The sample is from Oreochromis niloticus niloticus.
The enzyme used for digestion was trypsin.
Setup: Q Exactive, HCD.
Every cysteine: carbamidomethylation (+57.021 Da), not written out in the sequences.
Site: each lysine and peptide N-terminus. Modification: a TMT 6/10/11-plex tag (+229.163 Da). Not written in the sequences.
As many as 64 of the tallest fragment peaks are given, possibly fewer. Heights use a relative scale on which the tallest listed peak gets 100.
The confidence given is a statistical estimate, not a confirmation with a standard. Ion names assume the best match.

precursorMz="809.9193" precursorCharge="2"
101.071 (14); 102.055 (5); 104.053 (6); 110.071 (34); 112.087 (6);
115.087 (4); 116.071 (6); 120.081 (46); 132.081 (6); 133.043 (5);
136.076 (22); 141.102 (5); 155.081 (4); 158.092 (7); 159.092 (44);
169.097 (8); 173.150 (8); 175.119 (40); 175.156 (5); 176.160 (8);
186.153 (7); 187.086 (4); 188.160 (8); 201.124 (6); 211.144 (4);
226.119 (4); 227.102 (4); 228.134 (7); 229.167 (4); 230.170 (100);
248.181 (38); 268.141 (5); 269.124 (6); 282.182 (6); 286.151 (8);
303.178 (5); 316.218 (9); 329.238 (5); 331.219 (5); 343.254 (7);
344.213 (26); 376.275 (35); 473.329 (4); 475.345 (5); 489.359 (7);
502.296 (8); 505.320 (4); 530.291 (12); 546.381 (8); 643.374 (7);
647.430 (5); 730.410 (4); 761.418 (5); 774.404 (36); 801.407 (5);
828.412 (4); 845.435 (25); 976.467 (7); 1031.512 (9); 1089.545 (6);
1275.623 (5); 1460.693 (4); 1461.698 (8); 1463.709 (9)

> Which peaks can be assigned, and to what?
175.119: y1+, 303.178: y2+, 774.404: y5+, 976.467: y7+, 1089.545: y8+, 1275.623: y9+, 344.213: b1+, 530.291: b2+, 643.374: b3+, 730.410: b4+, 845.435: b5+, 1031.512: b6+, 158.092: y1-NH3+, 286.151: y2-NH3+, 828.412: b5-NH3+, 316.218: a1+, 502.296: a2+, 801.407: precursor-NH3++, 101.071: Imm-Q, 112.087: Imm-R-NH3, 159.092: Imm-W, 230.170: intact tag

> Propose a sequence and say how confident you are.
NWISDWWVQR
Probability: 99%
Alternative assignments: none in contention

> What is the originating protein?
Carnitine O-acetyltransferase b (cratb, A0A669E5U9), residues 91 to 100.

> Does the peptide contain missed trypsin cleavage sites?
Missed sites: 0.